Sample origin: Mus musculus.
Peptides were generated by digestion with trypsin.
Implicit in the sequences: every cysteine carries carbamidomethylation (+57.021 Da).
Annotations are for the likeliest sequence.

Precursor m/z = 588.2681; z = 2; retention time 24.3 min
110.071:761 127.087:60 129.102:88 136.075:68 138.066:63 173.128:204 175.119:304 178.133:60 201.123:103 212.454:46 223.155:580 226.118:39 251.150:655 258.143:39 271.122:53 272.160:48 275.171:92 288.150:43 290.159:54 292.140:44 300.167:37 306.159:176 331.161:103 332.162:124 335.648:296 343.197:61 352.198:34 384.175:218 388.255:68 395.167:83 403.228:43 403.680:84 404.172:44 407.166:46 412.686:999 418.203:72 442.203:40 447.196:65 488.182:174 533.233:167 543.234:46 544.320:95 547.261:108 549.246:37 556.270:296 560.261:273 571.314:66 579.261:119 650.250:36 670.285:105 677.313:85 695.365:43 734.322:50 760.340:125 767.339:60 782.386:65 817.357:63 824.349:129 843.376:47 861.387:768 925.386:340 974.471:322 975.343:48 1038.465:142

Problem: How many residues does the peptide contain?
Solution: A total of 9 residues.

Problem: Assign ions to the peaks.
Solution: y1 = 175.119 | y2 = 306.159 | y4 = 549.246 | y7 = 925.386 | y8 = 1038.465 | b2 = 251.150 | b3 = 352.198 | y2-18 = 288.150 | y6-64 = 760.340 | y7-64 = 861.387 | y8-64 = 974.471 | a2 = 223.155 | parent-64^2 = 556.270 | parent-18^2 = 579.261 | H immonium = 110.071

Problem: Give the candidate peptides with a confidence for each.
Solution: HLTM[+15.9949]QNEMR (confidence 99%)